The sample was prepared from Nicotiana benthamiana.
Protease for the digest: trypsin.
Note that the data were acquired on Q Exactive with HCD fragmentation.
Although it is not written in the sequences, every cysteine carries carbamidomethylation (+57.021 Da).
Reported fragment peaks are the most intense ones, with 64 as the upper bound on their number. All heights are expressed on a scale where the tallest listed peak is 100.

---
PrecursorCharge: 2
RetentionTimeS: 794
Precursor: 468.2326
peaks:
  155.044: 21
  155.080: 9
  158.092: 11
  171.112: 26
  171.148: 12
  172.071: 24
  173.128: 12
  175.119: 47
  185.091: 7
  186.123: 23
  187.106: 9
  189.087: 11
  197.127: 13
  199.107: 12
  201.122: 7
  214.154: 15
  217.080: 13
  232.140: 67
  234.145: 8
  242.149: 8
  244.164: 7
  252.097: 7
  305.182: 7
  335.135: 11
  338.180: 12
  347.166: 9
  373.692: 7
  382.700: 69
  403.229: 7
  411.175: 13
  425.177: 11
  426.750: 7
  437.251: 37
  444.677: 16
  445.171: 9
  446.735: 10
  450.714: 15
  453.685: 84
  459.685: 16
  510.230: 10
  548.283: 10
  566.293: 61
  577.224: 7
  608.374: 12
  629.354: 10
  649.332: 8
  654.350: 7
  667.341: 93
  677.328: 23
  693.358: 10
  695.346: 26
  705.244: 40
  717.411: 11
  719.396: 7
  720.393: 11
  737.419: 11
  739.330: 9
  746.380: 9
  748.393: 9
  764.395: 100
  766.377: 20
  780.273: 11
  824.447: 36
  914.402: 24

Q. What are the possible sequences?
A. GNPTEVYR [0.99]

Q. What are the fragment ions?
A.
155.044 b2-NH3
158.092 y1-NH3
171.112 internal-PT-CO
172.071 b2
175.119 y1
199.107 internal-PT
252.097 b3-NH3
338.180 y2
373.692 y6-H2O++
382.700 y6++
437.251 y3
548.283 y4-H2O
566.293 y4
649.332 y5-H2O
667.341 y5
746.380 y6-H2O
764.395 y6